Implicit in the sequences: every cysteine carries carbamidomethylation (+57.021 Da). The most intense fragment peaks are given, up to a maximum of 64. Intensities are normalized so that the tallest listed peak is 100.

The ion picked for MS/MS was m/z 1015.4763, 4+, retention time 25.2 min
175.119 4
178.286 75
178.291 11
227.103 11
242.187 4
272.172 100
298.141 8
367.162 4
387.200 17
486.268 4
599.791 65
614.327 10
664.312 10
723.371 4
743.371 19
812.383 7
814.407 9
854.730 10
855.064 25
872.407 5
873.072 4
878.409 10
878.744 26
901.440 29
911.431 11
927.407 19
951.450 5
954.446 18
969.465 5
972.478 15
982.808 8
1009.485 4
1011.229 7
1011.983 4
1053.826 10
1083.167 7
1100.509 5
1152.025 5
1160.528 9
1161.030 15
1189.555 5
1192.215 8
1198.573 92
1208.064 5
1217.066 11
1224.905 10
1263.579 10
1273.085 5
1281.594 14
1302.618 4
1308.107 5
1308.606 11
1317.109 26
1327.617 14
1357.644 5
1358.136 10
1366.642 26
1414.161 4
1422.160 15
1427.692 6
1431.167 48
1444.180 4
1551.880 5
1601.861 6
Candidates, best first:
#1 EQKTPEGQAPEEIIMDQHEEIEAVEPEASAEQVDPR, 90%
Modified residues: none | Formula: C170H268N46O67S | Precursor error: +1.5 ppm | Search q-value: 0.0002 | From protein: Protein GrpE (grpE, Q7ABI1) | Location: 5-40 | Organism: Escherichia coli | Stretches of unproven order: E1-A9, P10-M15, D16-E20, P26-E27
Assigned peaks: y1 (175.119), internal PE (227.103), y2 (272.172), internal APE (298.141), y3 (387.200), y4 (486.268), y11++ (599.791), y5 (614.327), y12++ (664.312), y6 (743.371), y7 (814.407), b22+++ (854.730), b22+++ isotope (855.064), b23+++ (878.409), b23+++ isotope (878.744), y8 (901.440), b24+++ (911.431), b9-H2O (951.450), b25+++ (954.446), b9 (969.465), y9 (972.478), parent-NH3++++ (1011.229), b20++ (1160.528), b20++ isotope (1161.030), y21++ (1189.555), y11 (1198.573), b21-H2O++ (1208.064), b21++ (1217.066), b33+++ (1224.905), b22-NH3++ (1273.085), b22++ (1281.594), b23-H2O++ (1308.107), b23-NH3++ (1308.606), b23++ (1317.109), y12 (1327.617), b24-H2O++ (1357.644), b24-NH3++ (1358.136), b24++ (1366.642), b25-H2O++ (1422.160), b25++ (1431.167)

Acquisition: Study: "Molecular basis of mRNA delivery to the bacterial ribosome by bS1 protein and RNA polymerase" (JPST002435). The specimen is from Escherichia coli. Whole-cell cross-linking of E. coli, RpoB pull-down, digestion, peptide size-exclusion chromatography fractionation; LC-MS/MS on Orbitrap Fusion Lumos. The protease here was trypsin. The fragmentation method was HCD, and the measurements were made on Orbitrap Fusion Lumos.